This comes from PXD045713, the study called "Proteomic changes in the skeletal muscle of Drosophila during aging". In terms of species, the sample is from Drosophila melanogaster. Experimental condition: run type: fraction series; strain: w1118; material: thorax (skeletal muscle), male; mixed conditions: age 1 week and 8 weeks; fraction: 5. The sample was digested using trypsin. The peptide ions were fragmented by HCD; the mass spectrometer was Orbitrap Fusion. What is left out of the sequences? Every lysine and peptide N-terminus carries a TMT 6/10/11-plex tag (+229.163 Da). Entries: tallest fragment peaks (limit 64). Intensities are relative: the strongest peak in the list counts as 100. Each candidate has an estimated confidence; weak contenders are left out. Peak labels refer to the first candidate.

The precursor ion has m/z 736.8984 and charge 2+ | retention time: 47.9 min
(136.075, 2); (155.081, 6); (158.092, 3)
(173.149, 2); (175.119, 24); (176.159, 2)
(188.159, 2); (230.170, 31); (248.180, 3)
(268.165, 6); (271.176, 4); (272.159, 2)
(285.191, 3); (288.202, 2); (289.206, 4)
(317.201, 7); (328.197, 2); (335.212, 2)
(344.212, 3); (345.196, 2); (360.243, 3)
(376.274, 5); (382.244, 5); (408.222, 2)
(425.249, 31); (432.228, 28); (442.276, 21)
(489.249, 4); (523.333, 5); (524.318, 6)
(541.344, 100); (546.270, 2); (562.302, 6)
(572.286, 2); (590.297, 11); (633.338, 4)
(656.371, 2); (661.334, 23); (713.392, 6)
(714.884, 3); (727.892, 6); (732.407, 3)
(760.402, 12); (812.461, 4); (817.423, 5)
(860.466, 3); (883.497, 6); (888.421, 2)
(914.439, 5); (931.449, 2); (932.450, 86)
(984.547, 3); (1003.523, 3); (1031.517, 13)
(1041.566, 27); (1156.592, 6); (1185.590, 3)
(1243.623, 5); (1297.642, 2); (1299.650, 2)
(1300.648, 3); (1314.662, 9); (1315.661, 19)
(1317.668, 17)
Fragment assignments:
y1: 175.119
y2: 288.202
y4: 442.276
y5: 541.344
y6: 656.371
y7: 713.392
y8: 812.461
y9: 883.497
y10: 984.547
y11: 1041.566
y12: 1156.592
b1: 317.201
b2: 432.228
b3: 489.249
b4: 590.297
b5: 661.334
b6: 760.402
b7: 817.423
b8: 932.450
b9: 1031.517
b11: 1185.590
y1-NH3: 158.092
y2-NH3: 271.176
y3-NH3: 328.197
y4-NH3: 425.249
y5-NH3: 524.318
b4-H2O: 572.286
b8-H2O: 914.439
a1: 289.206
a4: 562.302
a5: 633.338
a6: 732.407
a9: 1003.523
parent-H2O(2+): 727.892
int(PG): 155.081
int(PGL): 268.165
int(TAV): 272.159
cleaved tag: 230.170
Candidate: SDGTAVGDVPGLR
Confidence in the match: very high
Formula: C59[13C]4H106N17[15N]O22 | Error: -0.8 ppm | Bonds covered: 11 of 12 | Order not fixed by the main ion series: P10-G11